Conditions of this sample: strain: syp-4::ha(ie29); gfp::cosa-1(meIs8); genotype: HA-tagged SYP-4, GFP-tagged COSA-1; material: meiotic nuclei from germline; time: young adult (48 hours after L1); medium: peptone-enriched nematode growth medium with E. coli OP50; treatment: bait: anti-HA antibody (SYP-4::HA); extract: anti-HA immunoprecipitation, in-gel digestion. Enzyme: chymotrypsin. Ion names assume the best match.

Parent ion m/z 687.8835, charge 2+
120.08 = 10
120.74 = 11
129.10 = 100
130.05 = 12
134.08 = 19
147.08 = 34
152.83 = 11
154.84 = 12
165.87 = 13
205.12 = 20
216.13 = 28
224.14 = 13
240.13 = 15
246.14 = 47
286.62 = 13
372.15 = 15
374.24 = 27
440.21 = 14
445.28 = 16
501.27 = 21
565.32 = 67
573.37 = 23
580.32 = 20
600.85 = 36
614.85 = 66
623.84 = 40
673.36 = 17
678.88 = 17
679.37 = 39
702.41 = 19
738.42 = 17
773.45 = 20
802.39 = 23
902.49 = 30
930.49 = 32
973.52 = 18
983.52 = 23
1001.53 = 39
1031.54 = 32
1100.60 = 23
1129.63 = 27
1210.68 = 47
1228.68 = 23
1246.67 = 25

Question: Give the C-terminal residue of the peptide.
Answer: Q, glutamine.

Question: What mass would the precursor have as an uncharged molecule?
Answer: 1373.752 Da, calculated as (m/z − 1.00728) × 2.

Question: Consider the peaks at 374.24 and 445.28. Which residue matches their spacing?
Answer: Between the peaks lies a gap of 71.04, matching alanine (A), for which the residue mass is 71.04.

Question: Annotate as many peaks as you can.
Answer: 147.08: y1, 246.14: y2, 374.24: y3, 445.28: y4, 573.37: y5, 702.41: y6, 773.45: y7, 902.49: y8, 1031.54: y9, 580.32: y10 2+, 1246.67: y11, 623.84: y11 2+, 216.13: b2, 673.36: b6, 802.39: b7, 930.49: b8, 1001.53: b9, 501.27: b9 2+, 1129.63: b10, 565.32: b10 2+, 1228.68: b11, 614.85: b11 2+, 130.05: y1-NH3, 983.52: b9-H2O, 1210.68: b11-H2O, 678.88: precursor-H2O 2+, 679.37: precursor-NH3 2+

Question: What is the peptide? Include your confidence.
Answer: KSKEEAEKAKVQ (very strong, 99%)

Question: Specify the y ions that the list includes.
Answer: y1, y2, y3, y4, y5, y6, y7, y8, y9, y10 and y11.

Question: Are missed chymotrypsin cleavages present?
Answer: Count: 0.

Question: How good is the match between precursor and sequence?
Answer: Theoretical m/z 687.8830; mass error +0.7 ppm.